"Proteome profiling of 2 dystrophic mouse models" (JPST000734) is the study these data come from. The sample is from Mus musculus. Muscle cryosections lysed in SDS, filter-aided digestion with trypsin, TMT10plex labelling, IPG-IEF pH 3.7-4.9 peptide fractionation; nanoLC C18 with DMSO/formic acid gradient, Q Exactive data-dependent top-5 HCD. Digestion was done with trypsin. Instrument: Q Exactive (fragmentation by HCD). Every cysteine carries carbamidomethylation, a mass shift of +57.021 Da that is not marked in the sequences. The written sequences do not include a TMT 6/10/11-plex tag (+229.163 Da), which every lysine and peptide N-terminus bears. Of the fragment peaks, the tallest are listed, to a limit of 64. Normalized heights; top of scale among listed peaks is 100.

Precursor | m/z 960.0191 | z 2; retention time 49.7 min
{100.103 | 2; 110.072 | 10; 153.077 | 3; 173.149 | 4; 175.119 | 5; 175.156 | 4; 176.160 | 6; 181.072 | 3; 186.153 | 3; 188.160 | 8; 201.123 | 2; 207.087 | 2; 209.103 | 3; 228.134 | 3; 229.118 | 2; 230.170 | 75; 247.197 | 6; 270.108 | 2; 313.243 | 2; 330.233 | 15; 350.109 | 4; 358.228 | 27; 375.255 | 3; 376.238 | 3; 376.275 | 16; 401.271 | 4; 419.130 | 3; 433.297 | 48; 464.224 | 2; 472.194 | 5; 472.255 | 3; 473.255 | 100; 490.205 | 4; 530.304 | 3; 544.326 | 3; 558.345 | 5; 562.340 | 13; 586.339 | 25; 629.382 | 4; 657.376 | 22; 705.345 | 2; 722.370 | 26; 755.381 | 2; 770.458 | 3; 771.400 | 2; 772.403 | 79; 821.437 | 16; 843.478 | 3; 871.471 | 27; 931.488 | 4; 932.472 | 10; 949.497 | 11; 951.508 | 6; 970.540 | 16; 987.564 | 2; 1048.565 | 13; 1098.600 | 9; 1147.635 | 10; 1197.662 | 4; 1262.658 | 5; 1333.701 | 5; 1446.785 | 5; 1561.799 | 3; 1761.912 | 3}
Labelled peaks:
376.275 y1
433.297 y2
562.340 y3
722.370 y4
821.437 y5
949.497 y6
1048.565 y7
1147.635 y8
1262.658 y9
1333.701 y10
1446.785 y11
1561.799 y12
358.228 b1
473.255 b2
586.339 b3
657.376 b4
772.403 b5
871.471 b6
970.540 b7
1098.600 b8
1197.662 b9
544.326 y3-H2O
705.345 y4-NH3
931.488 y6-H2O
932.472 y6-NH3
755.381 b5-NH3
330.233 a1
558.345 a3
629.382 a4
843.478 a6
951.508 p-NH3++
201.123 int. DL-CO
228.134 int. VQ
229.118 int. DL
230.170 intact tag
Possible identities:
* QDLADVVQVCEGK: 99%
Theoretical neutral mass: 1918.0236 Da
Cleavages seen: 12 of 12
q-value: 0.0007
Source protein: Cytoplasmic dynein 1 heavy chain 1 (Dync1h1, Q9JHU4)
Location: 4427-4439
Protein's organism: Mus musculus
Order taken from the database: none